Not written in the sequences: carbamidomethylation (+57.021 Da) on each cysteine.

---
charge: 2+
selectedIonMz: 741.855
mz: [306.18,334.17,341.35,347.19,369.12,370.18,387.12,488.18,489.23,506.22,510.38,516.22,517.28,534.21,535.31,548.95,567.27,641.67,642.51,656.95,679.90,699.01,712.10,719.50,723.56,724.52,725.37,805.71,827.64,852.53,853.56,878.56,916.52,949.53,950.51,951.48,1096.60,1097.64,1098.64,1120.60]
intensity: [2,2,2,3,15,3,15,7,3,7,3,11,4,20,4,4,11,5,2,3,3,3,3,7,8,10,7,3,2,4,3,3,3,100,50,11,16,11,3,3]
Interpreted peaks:
| m/z | ion |
|---|---|
| 347.19 | y3 +ATR |
| 510.38 | y4 +Y |
| 567.27 | y5 +G |
| 852.53 | y8 +GDL |
| 949.53 | y9 +P |
| 1096.60 | y10 +F |
| 548.95 | y10++ |
| 387.12 | b3 +EAW |
| 534.21 | b4 +F |
| 916.52 | b8 |
| 369.12 | b3-H2O |
| 516.22 | b4-H2O |
| 506.22 | a4 |
| 517.28 | b4-H2O isotope |
| 535.31 | b4 isotope |
| 950.51 | y9 isotope |
| 1097.64 | y10 isotope |
Best candidate: EAWFPGDLGYATR (secure, 99%)
Calculated mass: 1481.6939 Da
Intensity explained: 74%
Cleavages seen: 6 of 12
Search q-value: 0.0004
Stretches of unproven order: E1-W3, G6-L8, A11-R13

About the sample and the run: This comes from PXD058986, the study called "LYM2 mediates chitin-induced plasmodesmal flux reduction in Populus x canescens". Sampled organism(s): Populus tremula x Populus alba. Conditions of this sample: strain: INRA 717-1B4; material: leaf; extract: chitin bead affinity pull-down, SDS-PAGE gel slice in-gel tryptic digest. Protease for the digest: trypsin. The mass spectrometer was LTQ Orbitrap Velos. Fragment tolerance: 0.5 m/z.